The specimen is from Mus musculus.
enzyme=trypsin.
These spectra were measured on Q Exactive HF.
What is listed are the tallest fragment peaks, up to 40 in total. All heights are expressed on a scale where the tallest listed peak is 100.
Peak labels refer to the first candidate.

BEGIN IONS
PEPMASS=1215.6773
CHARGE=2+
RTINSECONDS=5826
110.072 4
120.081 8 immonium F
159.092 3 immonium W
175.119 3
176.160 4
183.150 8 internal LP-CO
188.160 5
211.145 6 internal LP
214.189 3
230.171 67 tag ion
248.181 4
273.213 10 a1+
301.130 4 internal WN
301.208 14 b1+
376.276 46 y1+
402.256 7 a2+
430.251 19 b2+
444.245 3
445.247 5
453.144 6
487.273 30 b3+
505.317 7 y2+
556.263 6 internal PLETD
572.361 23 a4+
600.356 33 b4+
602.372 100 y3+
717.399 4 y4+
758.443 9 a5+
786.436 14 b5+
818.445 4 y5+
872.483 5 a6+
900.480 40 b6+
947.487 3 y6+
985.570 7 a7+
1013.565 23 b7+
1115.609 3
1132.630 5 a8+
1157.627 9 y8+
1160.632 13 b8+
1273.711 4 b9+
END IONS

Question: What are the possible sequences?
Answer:
- (tmt)-AEGLWNLFLPLETDPEK(tmt)	very high, 99%

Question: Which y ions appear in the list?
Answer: y1, y2, y3, y4, y5, y6 and y8.

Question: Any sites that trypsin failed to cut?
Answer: Count: 0.

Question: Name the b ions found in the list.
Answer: b1, b2, b3, b4, b5, b6, b7, b8 and b9.

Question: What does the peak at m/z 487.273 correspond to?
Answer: The identity of the m/z 487.273 peak is b3+: the first 3 residues (AEG), charge 1+.